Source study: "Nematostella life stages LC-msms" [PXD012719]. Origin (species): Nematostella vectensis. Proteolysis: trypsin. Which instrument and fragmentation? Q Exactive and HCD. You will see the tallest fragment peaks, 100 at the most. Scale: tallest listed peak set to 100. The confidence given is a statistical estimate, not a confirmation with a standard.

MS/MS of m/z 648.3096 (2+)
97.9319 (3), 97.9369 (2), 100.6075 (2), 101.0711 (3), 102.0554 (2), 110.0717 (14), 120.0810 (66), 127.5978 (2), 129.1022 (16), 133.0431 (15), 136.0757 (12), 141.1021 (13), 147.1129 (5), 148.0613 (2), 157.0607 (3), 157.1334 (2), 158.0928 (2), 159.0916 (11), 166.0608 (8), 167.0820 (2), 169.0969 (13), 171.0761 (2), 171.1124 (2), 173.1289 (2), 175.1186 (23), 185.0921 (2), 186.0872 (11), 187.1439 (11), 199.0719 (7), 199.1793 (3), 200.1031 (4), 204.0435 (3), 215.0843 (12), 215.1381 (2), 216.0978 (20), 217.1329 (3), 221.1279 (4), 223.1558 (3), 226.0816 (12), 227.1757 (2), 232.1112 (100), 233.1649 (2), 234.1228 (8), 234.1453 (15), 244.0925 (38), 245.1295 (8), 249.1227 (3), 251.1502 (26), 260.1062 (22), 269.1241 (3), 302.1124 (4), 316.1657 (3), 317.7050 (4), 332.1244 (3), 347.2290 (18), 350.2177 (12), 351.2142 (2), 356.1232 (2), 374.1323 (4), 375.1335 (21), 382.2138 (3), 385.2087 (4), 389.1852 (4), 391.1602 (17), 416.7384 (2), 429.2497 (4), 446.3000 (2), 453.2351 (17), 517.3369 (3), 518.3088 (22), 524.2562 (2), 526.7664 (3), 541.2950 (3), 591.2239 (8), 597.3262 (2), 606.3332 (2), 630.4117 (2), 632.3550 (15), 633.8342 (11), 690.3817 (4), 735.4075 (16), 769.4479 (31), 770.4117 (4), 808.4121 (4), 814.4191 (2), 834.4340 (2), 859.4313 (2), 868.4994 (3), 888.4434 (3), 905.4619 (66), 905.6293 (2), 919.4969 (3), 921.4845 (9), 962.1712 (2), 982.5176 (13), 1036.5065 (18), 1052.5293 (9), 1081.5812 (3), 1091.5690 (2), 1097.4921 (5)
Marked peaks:
- 129.10: y1-H2O
- 133.04: a1
- 147.11: y1
- 159.09: Imm-W
- 232.11: a2
- 234.15: y2
- 260.11: b2
- 347.23: y3
- 375.13: b3
- 389.19: int(SMAV)
- 446.30: y4
- 517.34: y5
- 735.41: y7
- 921.48: y8
- 1036.51: y9
Sequence: C[Carbamidomethyl]VDWSMAVLSK (near certain, 98%)
Modified residues: carbamidomethylation on C1
Formula: C56H90N14O17S2
Backbone bonds with an ion: 8 of 10
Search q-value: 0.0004
Protein match: Staphylococcal nuclease domain-containing protein 1 (NEMVEDRAFT_v1g183195, A7RXU0)
Probably mixed in: LHVKPSISTFTLGQVNVHNPFVR/4 at m/z 648.36, with y1 175.12, b2 251.15, b3 350.22, y4 518.31, y5 632.36, y8 982.52